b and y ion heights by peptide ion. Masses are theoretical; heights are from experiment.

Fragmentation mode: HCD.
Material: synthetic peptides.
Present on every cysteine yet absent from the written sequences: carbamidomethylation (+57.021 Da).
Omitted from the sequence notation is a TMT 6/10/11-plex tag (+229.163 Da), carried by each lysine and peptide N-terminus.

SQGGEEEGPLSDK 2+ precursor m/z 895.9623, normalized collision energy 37
-----
m=1474.722 i=2 y12
m=1415.649 i=19 b12
m=1346.664 i=8 y11
m=1300.622 i=3 b11
m=1289.642 i=3 y10
m=1232.621 i=2 y9
m=1213.590 i=7 b10
m=1103.578 i=8 y8
m=1100.506 i=3 b9
m=1003.453 i=18 b8
m=974.536 i=12 y7
m=946.432 i=34 b7
m=845.493 i=37 y6
m=817.389 i=27 b6
m=788.472 i=18 y5
m=691.419 i=3 y4
m=688.346 i=26 b5
m=578.335 i=27 y3
m=559.304 i=10 b4
m=502.282 i=10 b3
m=491.303 i=14 y2
m=445.261 i=22 b2
m=376.276 i=100 y1
m=317.202 i=25 b1
-----

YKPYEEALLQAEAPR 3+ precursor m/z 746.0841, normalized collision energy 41
-----
m=1486.754 i=25 y13
m=1452.814 i=3 b8
m=1389.701 i=5 y12
m=1339.730 i=5 b7
m=1268.693 i=6 b6
m=1226.638 i=6 y11
m=1139.650 i=3 b5
m=1097.595 i=13 y10
m=1010.608 i=2 b4
m=968.552 i=18 y9
m=947.522 i=3 b12(2+)
m=922.509 i=6 y14(2+)
m=897.515 i=13 y8
m=847.482 i=5 b10(2+)
m=784.431 i=29 y7
m=783.453 i=13 b9(2+)
m=750.491 i=14 b2
m=726.911 i=52 b8(2+)
m=671.347 i=39 y6
m=670.369 i=100 b7(2+)
m=634.850 i=99 b6(2+)
m=570.329 i=42 b5(2+)
m=543.289 i=22 y5
m=505.807 i=15 b4(2+)
m=472.251 i=10 y4
m=424.276 i=2 b3(2+)
m=393.234 i=33 b1
m=375.749 i=27 b2(2+)
m=343.209 i=50 y3
m=272.172 i=29 y2
m=175.119 i=28 y1
m=172.108 i=2 y3(2+)
-----

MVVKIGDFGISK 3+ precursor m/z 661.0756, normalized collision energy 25
-----
m=952.530 i=8 y7
m=895.509 i=4 y6
m=811.008 i=10 y11(2+)
m=780.482 i=53 y5
m=761.474 i=11 y10(2+)
m=759.960 i=14 b10(2+)
m=711.940 i=4 y9(2+)
m=703.418 i=7 b9(2+)
m=674.907 i=35 b8(2+)
m=633.413 i=7 y4
m=601.373 i=100 b7(2+)
m=576.392 i=4 y3
m=543.859 i=4 b6(2+)
m=515.348 i=12 b5(2+)
m=463.308 i=16 y2
m=460.279 i=4 b2
m=458.806 i=8 b4(2+)
m=376.276 i=8 y1
m=361.211 i=5 b1
-----

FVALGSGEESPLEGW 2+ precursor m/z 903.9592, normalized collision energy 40
-----
m=1206.620 i=12 b10
m=1119.588 i=19 b9
m=990.546 i=34 b8
m=861.503 i=24 b7
m=804.482 i=32 b6
m=717.450 i=33 b5
m=660.428 i=58 b4
m=601.298 i=6 y5
m=547.344 i=100 b3
m=476.307 i=63 b2
m=391.161 i=2 y3
m=377.239 i=55 b1
m=262.119 i=17 y2
m=205.097 i=31 y1
-----

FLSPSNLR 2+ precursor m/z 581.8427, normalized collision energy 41
-----
m=875.482 i=34 b6
m=786.447 i=37 y7
m=761.440 i=27 b5
m=673.363 i=29 y6
m=586.331 i=32 y5
m=577.355 i=100 b3
m=490.323 i=56 b2
m=402.246 i=6 y3
m=377.239 i=72 b1
m=288.203 i=17 y2
m=175.119 i=96 y1
-----

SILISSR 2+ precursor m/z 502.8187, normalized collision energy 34
-----
m=830.518 i=16 b6
m=743.486 i=33 b5
m=688.435 i=18 y6
m=656.454 i=59 b4
m=575.351 i=21 y5
m=543.370 i=100 b3
m=462.267 i=12 y4
m=430.286 i=41 b2
m=349.183 i=11 y3
m=317.202 i=29 b1
m=262.151 i=9 y2
m=175.119 i=67 y1
-----

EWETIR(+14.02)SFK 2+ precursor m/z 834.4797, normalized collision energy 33
-----
m=1309.747 i=25 y8
m=1123.667 i=10 y7
m=994.625 i=16 y6
m=888.466 i=9 b5
m=775.382 i=18 b4
m=674.335 i=19 b3
m=655.377 i=100 y8(2+)
m=646.845 i=12 b8(2+)
m=610.376 i=29 y3
m=545.292 i=14 b2
m=523.344 i=14 y2
m=497.816 i=35 y6(2+)
m=376.276 i=24 y1
m=359.213 i=46 b1
-----

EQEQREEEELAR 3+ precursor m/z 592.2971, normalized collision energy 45
-----
m=1416.671 i=3 y11
m=1287.601 i=2 b8
m=875.411 i=25 y7
m=800.886 i=3 b11(2+)
m=765.368 i=4 b10(2+)
m=746.368 i=22 y6
m=744.373 i=14 b4
m=708.826 i=36 b9(2+)
m=644.810 i=18 y10(2+)
m=644.304 i=34 b8(2+)
m=617.325 i=31 y5
m=616.314 i=39 b3
m=580.289 i=21 y9(2+)
m=579.783 i=19 b7(2+)
m=516.259 i=3 y8(2+)
m=515.262 i=7 b6(2+)
m=488.283 i=32 y4
m=487.271 i=51 b2
m=450.740 i=8 b5(2+)
m=359.240 i=13 y3
m=359.213 i=34 b1
m=246.156 i=18 y2
m=175.119 i=100 y1
-----

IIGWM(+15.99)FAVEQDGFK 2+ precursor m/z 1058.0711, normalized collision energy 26
-----
m=1659.804 i=4 y12
m=1535.777 i=13 b11
m=1420.750 i=3 b10
m=1416.703 i=3 y10
m=1292.691 i=5 b9
m=1269.668 i=8 y9
m=1163.648 i=10 b8
m=1122.599 i=10 y8
m=1064.580 i=9 b7
m=1051.562 i=12 y7
m=993.543 i=8 b6
m=952.494 i=22 y6
m=886.948 i=6 y13(2+)
m=846.474 i=10 b5
m=823.451 i=13 y5
m=699.439 i=17 b4
m=695.393 i=9 y4
m=580.366 i=100 y3
m=523.344 i=3 y2
m=513.360 i=14 b3
m=456.338 i=38 b2
m=376.276 i=21 y1
m=343.254 i=37 b1
-----